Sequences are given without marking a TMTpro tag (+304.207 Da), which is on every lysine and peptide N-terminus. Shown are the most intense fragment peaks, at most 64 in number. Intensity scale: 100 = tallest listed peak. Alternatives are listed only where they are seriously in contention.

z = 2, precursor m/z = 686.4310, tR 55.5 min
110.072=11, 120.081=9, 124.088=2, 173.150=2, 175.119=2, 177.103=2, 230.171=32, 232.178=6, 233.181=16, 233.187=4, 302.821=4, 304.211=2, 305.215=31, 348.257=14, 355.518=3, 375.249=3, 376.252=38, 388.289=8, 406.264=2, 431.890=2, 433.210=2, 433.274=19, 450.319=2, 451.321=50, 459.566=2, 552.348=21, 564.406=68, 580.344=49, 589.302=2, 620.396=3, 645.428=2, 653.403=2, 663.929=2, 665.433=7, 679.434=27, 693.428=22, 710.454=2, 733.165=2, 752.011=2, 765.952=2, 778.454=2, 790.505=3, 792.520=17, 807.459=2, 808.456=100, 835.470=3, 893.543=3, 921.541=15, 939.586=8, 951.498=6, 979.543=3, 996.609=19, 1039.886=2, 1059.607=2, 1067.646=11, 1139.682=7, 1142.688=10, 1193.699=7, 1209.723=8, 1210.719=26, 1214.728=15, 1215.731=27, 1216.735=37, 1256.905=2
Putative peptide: AGFLDLK (confidence 99%)
Chemical formula: C52[13C]14H108N10[15N]4O16
Matched intensity: 63%
Backbone bonds with an ion: 6 of 6
Precursor neutral mass: 1370.847 Da
Ion assignments:
110.072=11 unknown, 120.081=9 immonium F, 124.088=2 unknown, 173.150=2 unknown, 175.119=2 unknown, 177.103=2 unknown, 230.171=32 unknown, 232.178=6 unknown, 233.181=16 unknown, 233.187=4 unknown, 302.821=4 unknown, 304.211=2 unknown, 305.215=31 intact tag, 348.257=14 a1, 355.518=3 unknown, 375.249=3 unknown, 376.252=38 b1, 388.289=8 unknown, 406.264=2 unknown, 431.890=2 unknown, 433.210=2 GFLD internal, 433.274=19 b2, 450.319=2 unknown, 451.321=50 y1, 459.566=2 unknown, 552.348=21 a3, 564.406=68 y2, 580.344=49 b3, 589.302=2 unknown, 620.396=3 unknown, 645.428=2 unknown, 653.403=2 unknown, 663.929=2 unknown, 665.433=7 a4, 679.434=27 y3, 693.428=22 b4, 710.454=2 unknown, 733.165=2 unknown, 752.011=2 unknown, 765.952=2 unknown, 778.454=2 unknown, 790.505=3 unknown, 792.520=17 y4, 807.459=2 unknown, 808.456=100 b5, 835.470=3 unknown, 893.543=3 a6, 921.541=15 b6, 939.586=8 y5, 951.498=6 unknown, 979.543=3 unknown, 996.609=19 y6, 1039.886=2 unknown, 1059.607=2 unknown, 1067.646=11 unknown, 1139.682=7 unknown, 1142.688=10 unknown, 1193.699=7 unknown, 1209.723=8 unknown, 1210.719=26 unknown, 1214.728=15 unknown, 1215.731=27 unknown, 1216.735=37 unknown, 1256.905=2 unknown

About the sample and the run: Source species: Mus musculus. The proteins had been digested by trypsin. Acquisition: HCD on Q Exactive HF.